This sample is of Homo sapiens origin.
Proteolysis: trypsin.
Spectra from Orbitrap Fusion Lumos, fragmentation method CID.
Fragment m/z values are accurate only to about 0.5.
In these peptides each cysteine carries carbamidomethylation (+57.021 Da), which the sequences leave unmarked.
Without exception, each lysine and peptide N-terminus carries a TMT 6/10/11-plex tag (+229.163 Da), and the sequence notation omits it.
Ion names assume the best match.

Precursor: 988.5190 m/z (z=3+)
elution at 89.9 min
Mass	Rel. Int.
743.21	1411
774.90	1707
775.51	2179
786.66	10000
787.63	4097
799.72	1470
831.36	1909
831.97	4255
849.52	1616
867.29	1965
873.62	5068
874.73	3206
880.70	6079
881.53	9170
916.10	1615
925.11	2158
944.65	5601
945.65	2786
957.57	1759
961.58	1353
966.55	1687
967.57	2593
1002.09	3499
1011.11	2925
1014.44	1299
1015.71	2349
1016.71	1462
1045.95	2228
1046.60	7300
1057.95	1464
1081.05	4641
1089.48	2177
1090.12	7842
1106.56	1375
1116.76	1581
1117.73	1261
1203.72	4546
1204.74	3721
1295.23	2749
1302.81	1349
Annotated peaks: 786.66 y5; 873.62 y6; 944.65 y7; 1015.71 y8; 1116.76 y9; 1203.72 y10; 1302.81 y11; 1106.56 b9; 774.90 b13 2+; 831.36 b14 2+; 1045.95 b19 2+; 1089.48 b20 2+ or b9-NH3; 787.63 y5 isotope; 874.73 y6 isotope; 945.65 y7 isotope; 1016.71 y8 isotope; 1117.73 y9 isotope; 1204.74 y10 isotope
Candidate sequences:
- SSSSSSQPEHSAM[Oxidation]LVSTAASPSLIK (fairly high)
Mods: oxidation on M13
Explained intensity: 44%
Cleavages seen: 9 of 24
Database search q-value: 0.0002
Source protein: Lamina-associated polypeptide 2, isoform alpha (TMPO, P42166)
Position in protein: 291-315
Protein's organism: Homo sapiens